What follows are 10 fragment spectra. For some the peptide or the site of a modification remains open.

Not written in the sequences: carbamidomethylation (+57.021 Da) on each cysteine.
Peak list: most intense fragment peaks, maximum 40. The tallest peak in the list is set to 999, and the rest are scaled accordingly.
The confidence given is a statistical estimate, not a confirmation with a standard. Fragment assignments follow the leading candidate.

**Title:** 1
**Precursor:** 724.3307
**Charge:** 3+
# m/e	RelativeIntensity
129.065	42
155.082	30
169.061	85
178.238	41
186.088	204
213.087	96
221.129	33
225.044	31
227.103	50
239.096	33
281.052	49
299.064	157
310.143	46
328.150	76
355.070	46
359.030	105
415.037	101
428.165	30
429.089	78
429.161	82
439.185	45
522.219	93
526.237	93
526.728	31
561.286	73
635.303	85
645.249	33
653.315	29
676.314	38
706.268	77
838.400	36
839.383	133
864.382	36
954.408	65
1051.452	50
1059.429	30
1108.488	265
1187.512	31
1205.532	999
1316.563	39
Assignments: y5 561.286; y6 +D 676.314; y7 +Y 839.383; y8 +D 954.408; y9 +P 1051.452; y9²⁺ 526.237; y10 +G 1108.488; y11 +P 1205.532; b2 +GQ 186.088; b8 838.400; y11-H2O 1187.512; y12-NH3 1316.563; b2-NH3 169.061; internal PG 155.082; internal PD 213.087; internal PE 227.103; internal PDP 310.143; internal PET 328.150; internal PDPE 439.185; internal PGPDYD 645.249; internal PDPETI 653.315
Putative peptide: GQPDPETIQPGPDYDADLDK
Estimated probability: 90%
Theoretical neutral mass: 2169.9702 Da
Bond coverage: 9 of 19
Protein match: Calcium-transporting ATPase (LOC113498289, A0A7E5W0D9)
Measured neutral mass: 2169.970 Da

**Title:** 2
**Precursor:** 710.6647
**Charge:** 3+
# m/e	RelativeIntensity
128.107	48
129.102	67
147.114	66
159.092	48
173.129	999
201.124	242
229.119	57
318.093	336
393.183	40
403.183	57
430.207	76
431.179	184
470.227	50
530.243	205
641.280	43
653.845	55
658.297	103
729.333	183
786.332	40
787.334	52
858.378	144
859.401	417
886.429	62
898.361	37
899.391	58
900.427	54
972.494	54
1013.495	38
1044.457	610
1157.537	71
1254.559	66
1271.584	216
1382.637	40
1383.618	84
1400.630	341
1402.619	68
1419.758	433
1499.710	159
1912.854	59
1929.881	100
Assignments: y1 +K 147.114; y3 +MD 393.183; y4 +H 530.243; y5 +Q 658.297; y6 +A 729.333; y7 +E 858.378; y8 +W 1044.457; y9 +I 1157.537; y10 +N 1271.584; y11 +E 1400.630; y12 +V 1499.710; y16 1929.881; b2 +TV 201.124; b4 +SD 403.183; b8 859.401; y1-H2O 129.102; y5-NH3 641.280; y10-NH3 1254.559; y11-H2O 1382.637; y16-NH3 1912.854; b12-H2O 1383.618; a2 173.129; internal DL 229.119; internal SDD 318.093; internal SDDL 431.179; immonium W 159.092
Putative peptide: TVSDDLVENIWEAQHMDK
Estimated probability: 99%
Theoretical neutral mass: 2128.9735 Da
Bond coverage: 13 of 17
Measured neutral mass: 2128.972 Da

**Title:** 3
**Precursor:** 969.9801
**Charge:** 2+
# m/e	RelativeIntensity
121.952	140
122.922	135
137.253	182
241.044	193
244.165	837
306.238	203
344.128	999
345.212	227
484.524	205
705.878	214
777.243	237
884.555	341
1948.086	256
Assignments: y2 +PK 244.165; y3 +T 345.212; y8 884.555; internal PMD 344.128
Putative peptide: [-17.0265]-QWAPMDVEDALELLTPK
Estimated probability: 60%
Measured neutral mass: 1937.946 Da

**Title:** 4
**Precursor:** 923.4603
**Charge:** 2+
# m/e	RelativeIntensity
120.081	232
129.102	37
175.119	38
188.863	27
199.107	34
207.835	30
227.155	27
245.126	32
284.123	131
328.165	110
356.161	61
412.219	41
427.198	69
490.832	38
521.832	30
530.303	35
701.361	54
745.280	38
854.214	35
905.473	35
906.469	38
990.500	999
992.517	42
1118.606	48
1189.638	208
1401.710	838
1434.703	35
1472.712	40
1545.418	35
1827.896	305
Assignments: y1 +R 175.119; y4 +QVQ 530.303; y8 990.500; y9 +K 1118.606; y10 +A 1189.638; y12 +PD 1401.710; y12²⁺ 701.361; b3-H2O 356.161; b4-H2O 427.198; a2 199.107; internal PF 245.126; internal APD 284.123; internal PDAK 412.219; immonium F 120.081
Putative peptide: EPFAPDAKPYAEQVQR
Estimated probability: 90%
Theoretical neutral mass: 1844.9057 Da
Bond coverage: 6 of 15
Protein match: Fatty acid synthase (LOC113498344, A0A7E5W0P0)
Measured neutral mass: 1844.906 Da

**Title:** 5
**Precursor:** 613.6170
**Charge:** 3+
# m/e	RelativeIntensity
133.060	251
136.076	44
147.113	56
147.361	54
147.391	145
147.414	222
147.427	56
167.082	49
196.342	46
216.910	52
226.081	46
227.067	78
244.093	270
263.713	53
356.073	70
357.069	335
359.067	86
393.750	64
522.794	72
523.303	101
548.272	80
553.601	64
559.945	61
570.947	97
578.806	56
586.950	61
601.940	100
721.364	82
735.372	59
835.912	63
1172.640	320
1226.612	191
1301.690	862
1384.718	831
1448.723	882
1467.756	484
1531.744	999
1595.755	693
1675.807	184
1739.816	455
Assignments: y7²⁺ 393.750; y9²⁺ +EE 522.794; y10 +Q 1172.640; y11 +E 1301.690; y12 +M[+15.9949] 1448.723; y13 +M[+15.9949] 1595.755; b2 +DQ 244.093; y12-CH4SO 1384.718; b2-H2O 226.081; b2-NH3 227.067
Putative peptide: DQM[+15.9949]M[+15.9949]EQEELIAGTRR
Estimated probability: 90%
Theoretical neutral mass: 1837.8298 Da
Bond coverage: 6 of 14
Protein match: Kinesin-like protein (LOC113504608, A0A7E5WR31)
Measured neutral mass: 1837.829 Da

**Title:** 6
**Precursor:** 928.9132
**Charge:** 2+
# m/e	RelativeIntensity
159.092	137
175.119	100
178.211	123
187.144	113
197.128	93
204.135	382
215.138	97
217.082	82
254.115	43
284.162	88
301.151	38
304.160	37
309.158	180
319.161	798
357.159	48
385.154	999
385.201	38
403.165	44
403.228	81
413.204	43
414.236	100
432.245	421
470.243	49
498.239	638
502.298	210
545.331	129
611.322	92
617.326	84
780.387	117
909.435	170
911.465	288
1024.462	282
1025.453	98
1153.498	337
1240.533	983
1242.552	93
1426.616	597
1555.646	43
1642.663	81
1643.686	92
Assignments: y1 +R 175.119; y2 +E 304.160; y3 +V 403.228; y4 +V 502.298; y5 +D 617.326; y6 +Y 780.387; y7 +E 909.435; y8 +D 1024.462; y9 +E 1153.498; y10 +S 1240.533; y11 +W 1426.616; y12 +E 1555.646; y13 +S 1642.663; b2 +LT 215.138; b2-H2O 197.128; b3-H2O 284.162; b4-H2O 413.204; a2 187.144; internal SE 217.082; immonium W 159.092
Putative peptide: LTSEWSEDEYDVVER
Estimated probability: 99%
Theoretical neutral mass: 1855.8112 Da
Bond coverage: 13 of 14
Protein match: Centrosome-associated zinc finger protein CP190 (LOC113503303, A0A7E5WJU0)
Measured neutral mass: 1855.812 Da

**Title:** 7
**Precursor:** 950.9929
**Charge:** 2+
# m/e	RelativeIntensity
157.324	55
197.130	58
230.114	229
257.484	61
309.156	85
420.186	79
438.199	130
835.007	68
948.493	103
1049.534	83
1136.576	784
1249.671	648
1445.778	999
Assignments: y8 948.493; y9 +T 1049.534; y10 +S 1136.576; y11 +I 1249.671; y13 +PV 1445.778; b4-H2O 438.199; internal PV 197.130; internal TQ 230.114
Putative peptide: EPTQPVISTNSTILNMR
Estimated probability: 90%
Theoretical neutral mass: 1899.9724 Da
Bond coverage: 5 of 16
Protein match: Cyclin-dependent kinase 9 (LOC113505617, A0A7E5WUI6)
Measured neutral mass: 1899.971 Da

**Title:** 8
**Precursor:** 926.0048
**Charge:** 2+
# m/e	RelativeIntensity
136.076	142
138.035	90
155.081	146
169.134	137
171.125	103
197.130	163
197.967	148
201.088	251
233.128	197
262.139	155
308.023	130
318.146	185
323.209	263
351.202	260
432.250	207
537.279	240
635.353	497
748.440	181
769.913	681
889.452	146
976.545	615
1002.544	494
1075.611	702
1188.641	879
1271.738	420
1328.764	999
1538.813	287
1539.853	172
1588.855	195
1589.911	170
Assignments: y5 635.353; y6 +L 748.440; y8 +EV 976.545; y9 +V 1075.611; y11 +PV 1271.738; y12 +G 1328.764; y14 +PY 1588.855; internal GP 155.081; internal VP-CO 169.134; internal VP 197.130; internal PYG 318.146; immonium Y 136.076
Putative peptide: YVPYGPVVEVLPYLSR
Estimated probability: 90%
Theoretical neutral mass: 1849.9978 Da
Bond coverage: 7 of 15
Protein match: Proline dehydrogenase (LOC113503213, A0A7E5WJN1)
Measured neutral mass: 1849.995 Da

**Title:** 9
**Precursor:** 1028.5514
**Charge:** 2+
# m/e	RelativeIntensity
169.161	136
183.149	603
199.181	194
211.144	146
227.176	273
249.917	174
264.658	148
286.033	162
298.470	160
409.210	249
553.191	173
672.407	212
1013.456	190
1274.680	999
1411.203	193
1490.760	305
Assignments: y6 672.407; y11 1274.680; y13 +SE 1490.760; b2 +IL 227.176; a2 199.181; internal PI-CO 183.149; internal PI 211.144
Putative peptide: ILEPISEPDYNIQVQAVK
Estimated probability: 60%
Measured neutral mass: 2055.088 Da

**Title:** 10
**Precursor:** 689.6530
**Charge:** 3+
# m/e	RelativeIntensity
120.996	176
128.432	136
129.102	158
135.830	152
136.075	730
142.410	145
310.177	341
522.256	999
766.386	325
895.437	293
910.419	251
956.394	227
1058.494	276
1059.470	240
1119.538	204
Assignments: y2 +YK 310.177; y4 +PD 522.256; y6 +ML 766.386; y7 +E 895.437; y8 +Y 1058.494; b8 910.419; y1-H2O 129.102; immonium Y 136.075
Putative peptide: YTNMVSDVVYEMLPDYK
Estimated probability: 90%
Theoretical neutral mass: 2065.9377 Da
Bond coverage: 6 of 16
Protein match: DNA replication licensing factor MCM7 (LOC113492876, A0A7E5VDN0)
Measured neutral mass: 2065.937 Da

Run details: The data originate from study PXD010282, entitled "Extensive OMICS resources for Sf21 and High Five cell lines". The study's record names Spodoptera frugiperda and Trichoplusia ni. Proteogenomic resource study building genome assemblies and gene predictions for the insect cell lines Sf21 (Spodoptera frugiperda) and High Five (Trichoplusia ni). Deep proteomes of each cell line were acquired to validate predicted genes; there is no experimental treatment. Proteins were proteolysed with trypsin. Fragment m/z values are singly charged equivalents where a charge could be assigned, and as recorded otherwise.